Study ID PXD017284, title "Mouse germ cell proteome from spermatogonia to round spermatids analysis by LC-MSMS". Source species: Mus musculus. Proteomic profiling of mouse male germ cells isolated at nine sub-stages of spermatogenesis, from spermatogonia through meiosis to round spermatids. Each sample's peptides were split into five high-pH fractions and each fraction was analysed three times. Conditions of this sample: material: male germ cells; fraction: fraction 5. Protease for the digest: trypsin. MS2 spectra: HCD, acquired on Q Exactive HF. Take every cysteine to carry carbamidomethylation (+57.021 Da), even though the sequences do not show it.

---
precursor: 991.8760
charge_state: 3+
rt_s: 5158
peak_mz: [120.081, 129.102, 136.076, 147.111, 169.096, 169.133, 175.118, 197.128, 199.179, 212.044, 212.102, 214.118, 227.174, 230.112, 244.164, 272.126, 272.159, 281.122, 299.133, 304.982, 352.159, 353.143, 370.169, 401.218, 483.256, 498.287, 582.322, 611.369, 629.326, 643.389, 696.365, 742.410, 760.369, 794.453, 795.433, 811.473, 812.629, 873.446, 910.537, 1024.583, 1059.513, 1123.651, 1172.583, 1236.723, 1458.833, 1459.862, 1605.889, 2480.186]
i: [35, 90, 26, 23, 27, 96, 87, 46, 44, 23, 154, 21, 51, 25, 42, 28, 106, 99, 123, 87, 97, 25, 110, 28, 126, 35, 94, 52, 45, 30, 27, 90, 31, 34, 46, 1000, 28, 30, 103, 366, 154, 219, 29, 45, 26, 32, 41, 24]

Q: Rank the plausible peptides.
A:
1. LILAEAMMEGLPVPNSALVNVPAAQAVVR: very strong

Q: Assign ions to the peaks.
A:
* 169.10 = int(PA)
* 169.13 = int(PV-CO)
* 175.12 = y1
* 197.13 = int(PV)
* 199.18 = a2
* 212.10 = int(PN)
* 214.12 = int(VN)
* 227.17 = b2
* 272.16 = int(SAL)
* 281.12 = int(PNS-H2O)
* 299.13 = int(PNS)
* 370.17 = int(PNSA)
* 483.26 = int(PNSAL)
* 582.32 = int(PNSALV)
* 611.37 = b6
* 643.39 = y6
* 742.41 = b7
* 794.45 = y8-NH3
* 811.47 = y8
* 873.45 = b8
* 910.54 = y9
* 1024.58 = y10
* 1059.51 = b10
* 1123.65 = y11
* 1172.58 = b11
* 1236.72 = y12
* 1605.89 = y16